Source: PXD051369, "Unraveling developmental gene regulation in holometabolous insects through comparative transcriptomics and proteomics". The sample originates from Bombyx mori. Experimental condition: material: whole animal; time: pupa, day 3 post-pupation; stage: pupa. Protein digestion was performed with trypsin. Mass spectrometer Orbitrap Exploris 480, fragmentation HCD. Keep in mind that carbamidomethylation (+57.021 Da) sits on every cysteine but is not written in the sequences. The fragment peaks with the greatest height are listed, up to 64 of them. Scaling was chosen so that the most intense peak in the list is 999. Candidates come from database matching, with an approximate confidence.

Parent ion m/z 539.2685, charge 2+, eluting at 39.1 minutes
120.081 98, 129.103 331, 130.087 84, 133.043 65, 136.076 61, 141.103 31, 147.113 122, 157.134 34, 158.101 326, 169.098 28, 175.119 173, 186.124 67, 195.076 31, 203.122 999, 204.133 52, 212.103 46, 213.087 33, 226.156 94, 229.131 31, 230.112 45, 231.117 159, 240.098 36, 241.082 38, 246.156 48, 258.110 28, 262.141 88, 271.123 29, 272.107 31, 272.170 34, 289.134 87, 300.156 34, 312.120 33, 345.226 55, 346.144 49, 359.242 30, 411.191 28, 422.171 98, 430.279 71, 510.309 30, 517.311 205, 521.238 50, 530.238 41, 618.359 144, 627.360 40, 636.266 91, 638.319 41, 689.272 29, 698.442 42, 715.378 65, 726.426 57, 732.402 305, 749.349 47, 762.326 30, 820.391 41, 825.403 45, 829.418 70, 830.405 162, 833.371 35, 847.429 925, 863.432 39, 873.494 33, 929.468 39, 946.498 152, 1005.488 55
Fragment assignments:
175.119: y1
203.122: a2
229.131: y2-17
231.117: b2
246.156: y2
346.144: b3
359.242: y3
430.279: y4
517.311: y5
618.359: y6
715.378: y7-17
732.402: y7
829.418: y8-18
830.405: y8-17
847.429: y8
929.468: y9-17
946.498: y9
First choice: MVDNTSAIAR (prob. 90%)
Mods: none
Chemical formula: C43H76N14O16S
Calculated mass: 1076.5284 Da
Precursor mass error: -5.6 ppm
Explained intensity: 55%
Backbone bonds with an ion: 9 of 9
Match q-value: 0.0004
Protein match: Vinculin (A0A8R2M8N6)
Observed mass: 1076.522 Da
Likely interfering peptide: QEALDVCKD (2+, m/z 539.25): b2 258.110, y2 262.141, y3 422.171, y4 521.238, y5 636.266, y6 749.349, y7 820.391